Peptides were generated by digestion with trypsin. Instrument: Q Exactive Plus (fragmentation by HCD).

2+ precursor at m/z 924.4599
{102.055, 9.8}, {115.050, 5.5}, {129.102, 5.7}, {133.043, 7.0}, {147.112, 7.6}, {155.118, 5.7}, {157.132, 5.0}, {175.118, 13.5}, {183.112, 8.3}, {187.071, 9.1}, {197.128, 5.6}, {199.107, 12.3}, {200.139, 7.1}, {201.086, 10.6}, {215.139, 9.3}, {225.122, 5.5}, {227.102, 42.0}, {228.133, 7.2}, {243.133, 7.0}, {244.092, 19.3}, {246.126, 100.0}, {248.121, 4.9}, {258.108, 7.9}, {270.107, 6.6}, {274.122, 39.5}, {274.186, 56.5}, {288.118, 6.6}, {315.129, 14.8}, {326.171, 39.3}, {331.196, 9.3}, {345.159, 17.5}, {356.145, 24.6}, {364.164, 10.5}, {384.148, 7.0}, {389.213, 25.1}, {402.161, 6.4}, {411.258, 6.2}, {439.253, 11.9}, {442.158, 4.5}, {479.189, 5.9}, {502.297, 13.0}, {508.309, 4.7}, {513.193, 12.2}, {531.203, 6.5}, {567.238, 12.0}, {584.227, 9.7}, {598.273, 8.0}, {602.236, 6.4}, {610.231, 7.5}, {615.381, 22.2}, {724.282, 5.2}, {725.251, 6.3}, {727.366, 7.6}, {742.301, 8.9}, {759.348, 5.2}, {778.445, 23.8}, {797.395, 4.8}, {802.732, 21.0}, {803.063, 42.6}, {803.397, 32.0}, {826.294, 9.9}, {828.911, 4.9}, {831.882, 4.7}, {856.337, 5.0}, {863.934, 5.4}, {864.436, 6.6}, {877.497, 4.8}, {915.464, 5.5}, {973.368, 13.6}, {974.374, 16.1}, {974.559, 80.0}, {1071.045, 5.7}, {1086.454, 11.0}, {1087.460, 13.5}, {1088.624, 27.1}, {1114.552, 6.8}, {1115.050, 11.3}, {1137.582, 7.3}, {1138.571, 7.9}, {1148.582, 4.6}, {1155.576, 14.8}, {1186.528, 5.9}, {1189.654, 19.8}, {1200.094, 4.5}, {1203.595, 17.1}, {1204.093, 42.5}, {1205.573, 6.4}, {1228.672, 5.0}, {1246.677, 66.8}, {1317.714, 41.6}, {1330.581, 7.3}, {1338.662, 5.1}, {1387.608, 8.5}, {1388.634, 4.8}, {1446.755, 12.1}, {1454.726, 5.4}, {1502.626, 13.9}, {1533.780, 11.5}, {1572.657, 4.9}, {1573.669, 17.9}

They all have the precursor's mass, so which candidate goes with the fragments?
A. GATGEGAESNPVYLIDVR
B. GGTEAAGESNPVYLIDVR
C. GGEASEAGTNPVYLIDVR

The answer is C.

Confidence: secure
Peak identities: 102.055 is immonium E | 115.050 is b2 | 175.118 is y1 | 244.092 is b3 | 258.108 is int. GEA | 270.107 is int. EAS-H2O | 274.186 is y2 | 288.118 is int. EAS | 315.129 is b4 | 384.148 is b5-H2O | 389.213 is y3 | 402.161 is b5 | 502.297 is y4 | 513.193 is b6-H2O | 531.203 is b6 | 584.227 is b7-H2O | 602.236 is b7 | 615.381 is y5 | 742.301 is b9-H2O | 778.445 is y6 | 856.337 is b10-H2O | 974.559 is y8 | 1189.654 is y10 | 1228.672 is y11-H2O | 1246.677 is y11 | 1317.714 is y12 | 1446.755 is y13 | 1533.780 is y14